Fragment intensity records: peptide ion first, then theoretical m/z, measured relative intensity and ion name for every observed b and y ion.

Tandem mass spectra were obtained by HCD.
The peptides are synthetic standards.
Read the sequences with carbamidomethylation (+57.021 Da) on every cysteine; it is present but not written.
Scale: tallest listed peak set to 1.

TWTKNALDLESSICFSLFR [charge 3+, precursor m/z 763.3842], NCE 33
-----
[175.119 0.11] y1
[288.134 0.23] b2
[322.187 0.10] y2
[389.182 0.03] b3
[408.224 0.01] b7++
[415.205 0.07] y6++
[435.271 0.11] y3
[465.738 0.10] b8++
[471.747 0.03] y7++
[517.277 0.01] b4
[522.303 0.26] y4
[586.801 0.05] b10++
[631.320 0.03] b5
[669.372 0.38] y5
[702.357 0.07] b6
[730.375 0.01] b13++
[737.356 0.01] y12++
[815.441 0.08] b7
[829.403 1.00] y6
[829.416 1.00] y14++
[930.468 0.30] b8
[942.487 0.28] y7
[1001.009 0.01] y17++
[1029.519 0.26] y8
[1043.552 0.09] b9
[1116.551 0.39] y9
[1172.595 0.03] b10
[1245.593 0.11] y10
[1259.627 0.01] b11
[1346.659 0.02] b12
[1358.677 0.01] y11
[1473.704 0.02] y12
-----

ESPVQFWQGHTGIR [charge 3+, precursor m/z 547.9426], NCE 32
-----
[175.119 0.18] y1
[217.082 0.11] b2
[288.203 0.02] y2
[292.169 0.08] y5++
[320.680 0.10] y6++
[345.224 0.19] y3
[384.709 0.16] y7++
[446.272 0.40] y4
[477.749 0.40] y8++
[551.283 0.69] y9++
[583.331 0.20] y5
[615.312 0.50] y10++
[640.353 1.00] y6
[664.847 0.31] y11++
[713.373 0.27] y12++
[768.411 0.73] y7
[954.490 0.59] y8
[1101.559 0.34] y9
[1229.617 0.12] y10
-----

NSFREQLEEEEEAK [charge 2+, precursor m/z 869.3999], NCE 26
-----
[147.113 0.47] y1
[218.150 1.00] y2
[347.193 0.31] y3
[476.235 0.35] y4
[505.252 0.06] b4
[567.265 0.07] b9++
[605.278 0.34] y5
[631.786 0.22] b10++
[634.294 0.07] b5
[696.307 0.45] b11++
[734.320 0.25] y6
[760.829 0.37] b12++
[762.353 0.19] b6
[768.862 0.06] y12++
[796.347 0.19] b13++
[812.378 0.07] y13++
[863.363 0.22] y7
[875.437 0.29] b7
[976.447 0.08] y8
[1004.480 0.48] b8
[1133.522 0.46] b9
[1233.548 0.14] y10
[1262.565 0.41] b10
[1391.607 0.32] b11
[1520.650 0.54] b12
[1591.687 0.31] b13
-----

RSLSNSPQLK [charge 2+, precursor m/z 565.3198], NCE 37
-----
[147.113 0.52] y1
[244.140 0.02] b2
[260.197 0.44] y2
[279.653 0.01] b5++
[323.169 0.15] b6++
[357.224 0.08] b3
[371.696 0.12] b7++
[388.255 0.03] y3
[435.725 0.04] b8++
[444.257 0.07] b4
[485.308 0.17] y4
[492.267 0.02] b9++
[558.299 0.31] b5
[572.340 0.03] y5
[645.331 1.00] b6
[686.383 0.01] y6
[742.384 0.05] b7
[773.415 0.02] y7
[870.443 0.64] b8
[886.499 0.01] y8
[973.531 0.02] y9
[983.527 0.11] b9
-----

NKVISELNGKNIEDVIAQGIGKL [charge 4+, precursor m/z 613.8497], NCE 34
-----
[132.102 0.16] y1
[243.145 0.18] b2
[260.197 0.19] y2
[317.218 0.27] y3
[342.214 0.35] b3
[430.302 0.07] y4
[455.298 0.24] b4
[487.324 0.42] y5
[599.333 0.10] b11++
[613.339 1.00] b17+++
[615.382 0.15] y6
[655.875 0.08] b12++
[671.372 0.15] b6
[685.388 0.06] y13++
[686.420 0.57] y7
[720.396 0.08] b13++
[777.910 0.93] b14++
[784.456 0.16] b7
[799.504 0.18] y8
[827.444 0.32] b15++
-----

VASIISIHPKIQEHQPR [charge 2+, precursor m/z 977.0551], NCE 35
-----
[171.113 0.06] b2
[175.119 0.03] y1
[258.145 0.15] b3
[272.172 0.10] y2
[371.229 0.10] b4
[400.230 0.03] y3
[484.313 0.04] b5
[518.288 0.02] y8++
[537.289 0.13] y4
[566.815 0.10] y9++
[571.345 0.04] b6
[635.344 0.10] y10++
[666.332 0.03] y5
[684.429 0.01] b7
[735.402 0.07] y12++
[791.944 0.04] y13++
[794.390 0.08] y6
[821.488 0.06] b8
[848.486 0.02] y14++
[892.002 0.03] y15++
[907.474 0.06] y7
[927.521 0.02] y16++
[1035.569 0.08] y8
[1132.622 1.00] y9
[1159.720 0.01] b11
[1269.681 0.37] y10
[1382.765 0.06] y11
[1469.797 0.16] y12
[1582.881 0.05] y13
-----

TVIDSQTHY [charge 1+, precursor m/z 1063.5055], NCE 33
-----
[201.123 0.27] b2
[314.207 0.08] b3
[319.140 1.00] y2
[420.188 0.49] y3
[429.234 0.12] b4
[516.266 0.08] b5
[548.246 0.08] y4
[635.278 0.39] y5
[644.325 0.07] b6
[745.373 0.17] b7
[750.305 0.22] y6
[863.389 0.18] y7
[882.432 0.20] b8
-----

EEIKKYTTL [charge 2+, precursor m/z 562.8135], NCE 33
-----
[132.102 0.36] y1
[233.150 0.86] y2
[259.092 1.00] b2
[334.197 0.07] y3
[372.177 0.09] b3
[377.229 0.11] y6++
[433.771 0.38] y7++
[446.742 0.06] b7++
[497.261 0.46] y4
[497.266 0.46] b8++
[498.292 0.14] y8++
[625.356 0.53] y5
[628.366 0.07] b5
[753.451 0.87] y6
[791.430 0.14] b6
[866.535 0.48] y7
[892.477 0.25] b7
[993.525 0.13] b8
-----

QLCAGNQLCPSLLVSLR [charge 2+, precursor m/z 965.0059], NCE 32
-----
[175.119 0.13] y1
[242.150 0.12] b2
[288.203 0.03] y2
[375.235 0.39] y3
[402.181 0.14] b3
[473.218 0.02] b4
[474.303 0.17] y4
[587.388 0.21] y5
[644.282 0.09] b6
[700.472 0.05] y6
[772.341 0.02] b7
[787.504 0.03] y7
[884.556 1.00] y8
[1044.587 0.65] y9
[1157.671 0.38] y10
[1285.730 0.16] y11
[1399.773 0.10] y12
[1456.794 0.17] y13
[1527.831 0.14] y14
[1687.862 0.05] y15
-----

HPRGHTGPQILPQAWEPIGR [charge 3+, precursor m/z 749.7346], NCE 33
-----
[175.119 0.15] y1
[232.140 0.04] y2
[235.119 0.03] b2
[343.678 0.03] b6++
[372.188 0.10] b7++
[420.715 0.09] b8++
[442.277 0.30] y4
[484.744 1.00] b9++
[527.277 0.54] y9++
[541.286 0.40] b10++
[571.320 0.08] y5
[583.819 0.06] y10++
[585.300 0.12] b5
[597.828 0.15] b11++
[686.348 0.04] b6
[743.370 0.09] b7
[757.399 0.13] y6
[828.436 0.18] y7
[956.495 0.07] y8
[968.481 0.04] b9
[1053.548 0.87] y9
[1055.569 0.31] y19++
[1081.565 0.04] b10
[1166.632 0.15] y10
[1194.649 0.07] b11
-----

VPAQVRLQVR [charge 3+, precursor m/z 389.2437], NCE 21
-----
[175.119 0.01] y1
[197.128 0.02] b2
[268.166 0.01] b3
[326.200 0.01] b6++
[336.219 0.01] y5++
[385.753 0.01] y6++
[396.224 0.01] b4
[446.772 0.01] b8++
[449.783 0.05] y7++
[485.301 0.30] y8++
[495.293 0.01] b5
[515.330 0.01] y4
[533.828 1.00] y9++
[892.536 0.01] b8
-----

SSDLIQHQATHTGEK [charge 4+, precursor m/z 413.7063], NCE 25
-----
[147.113 0.09] y1
[175.071 0.43] b2
[276.155 0.01] y2
[286.145 0.05] y5++
[290.098 0.08] b3
[333.177 0.08] y3
[336.669 0.02] y6++
[336.833 0.03] y9+++
[372.188 0.05] y7++
[379.520 0.03] y10+++
[403.182 0.04] b4
[417.214 0.33] y11+++
[434.225 0.17] y4
[436.217 0.05] y8++
[454.909 0.40] y12+++
[493.251 0.79] y13+++
[502.571 0.01] b14+++
[504.746 0.61] y9++
[516.266 0.21] b5
[522.262 0.41] y14+++
[568.776 0.32] y10++
[571.283 0.10] y5
[625.318 1.00] y11++
[672.331 0.09] y6
[681.860 0.31] y12++
[739.373 0.09] y13++
[743.368 0.12] y7
[871.427 0.11] y8
[1008.486 0.08] y9
-----

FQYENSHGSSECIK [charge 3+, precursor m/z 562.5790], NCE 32
-----
[147.113 0.22] y1
[260.197 0.10] y2
[276.134 0.46] b2
[420.228 0.11] y3
[439.198 0.02] b3
[459.211 0.21] y8++
[482.201 0.01] b8++
[502.727 0.11] y9++
[549.270 0.02] y4
[559.748 0.26] y10++
[569.233 0.01] b10++
[624.270 0.23] y11++
[633.755 0.01] b11++
[636.302 0.06] y5
[682.283 0.01] b5
[705.801 1.00] y12++
[723.334 0.09] y6
[769.315 0.01] b6
[769.831 0.06] y13++
[780.356 0.44] y7
[917.415 0.13] y8
[1004.447 0.07] y9
[1118.490 0.06] y10
[1247.532 0.02] y11
[1266.502 0.01] b11
-----

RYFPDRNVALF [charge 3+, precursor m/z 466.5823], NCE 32
-----
[166.086 0.60] y1
[279.170 0.07] y2
[320.172 0.02] b2
[418.214 0.07] b6++
[467.240 0.12] b3
[475.236 0.36] b7++
[524.770 0.43] b8++
[560.288 1.00] b9++
[616.830 0.25] b10++
[679.320 0.08] b5
[1048.532 0.02] b8
[1119.569 0.02] b9
-----